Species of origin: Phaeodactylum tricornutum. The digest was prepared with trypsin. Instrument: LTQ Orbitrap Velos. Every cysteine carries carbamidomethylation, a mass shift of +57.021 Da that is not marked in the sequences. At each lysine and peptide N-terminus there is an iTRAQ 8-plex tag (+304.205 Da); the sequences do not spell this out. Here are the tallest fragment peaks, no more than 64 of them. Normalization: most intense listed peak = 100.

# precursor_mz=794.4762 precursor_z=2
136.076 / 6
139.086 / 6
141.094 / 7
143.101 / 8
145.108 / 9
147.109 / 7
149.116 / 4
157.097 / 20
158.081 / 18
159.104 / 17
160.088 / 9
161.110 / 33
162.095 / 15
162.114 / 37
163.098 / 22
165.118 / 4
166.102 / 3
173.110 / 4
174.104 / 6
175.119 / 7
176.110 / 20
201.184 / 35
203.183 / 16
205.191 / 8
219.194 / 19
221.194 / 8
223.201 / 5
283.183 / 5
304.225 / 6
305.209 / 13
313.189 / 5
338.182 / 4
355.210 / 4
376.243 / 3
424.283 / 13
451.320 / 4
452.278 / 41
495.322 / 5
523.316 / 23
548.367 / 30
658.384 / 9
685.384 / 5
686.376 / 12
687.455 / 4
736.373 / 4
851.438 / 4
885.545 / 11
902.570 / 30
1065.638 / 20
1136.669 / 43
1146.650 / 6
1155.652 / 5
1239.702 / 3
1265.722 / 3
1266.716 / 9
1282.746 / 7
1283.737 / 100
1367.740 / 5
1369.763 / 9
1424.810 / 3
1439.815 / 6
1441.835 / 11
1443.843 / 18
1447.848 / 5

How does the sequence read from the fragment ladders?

The precursor sits at m/z 794.4762 with charge 2+, so the neutral mass is 1586.938 Da.

y-ion ladder, read starting at the C-terminus, from H2O plus a proton (19.018):
y1 451.320: +432.302 = K(+304.21)
y2 548.367: +97.047 = P
y? 902.570: +354.203 = a gap, left open
y? 1065.638: +163.068 = Y
y? 1136.669: +71.031 = A
From the last y ion to the whole peptide (MH+): 451.28 = F with the terminal +304.21

b ions in order from the N-terminus, measured from a proton (1.007):
b1 452.278: +451.271 = F with the terminal +304.21
b2 523.316: +71.038 = A
b3 686.376: +163.060 = Y

Reading, N- to C-terminus: FAY[gap 354.203]PK (unresolved stretches are given as masses).

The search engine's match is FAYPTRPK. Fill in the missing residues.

354.203 Da is PTR, whose residues add up to 354.202.
Calculated mass 1586.939 Da; observed 1586.938 Da.

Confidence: 0.90
Peak labels: y1 (451.320), y2 (548.367), y5 (902.570), y6 (1065.638), y7 (1136.669), b1 (452.278), b2 (523.316), b3 (686.376), y3-NH3 (687.455), y5-NH3 (885.545), a1 (424.283), a2 (495.322), a3 (658.384), PTR internal (355.210), imm(Y) (136.076), tag ion (305.209)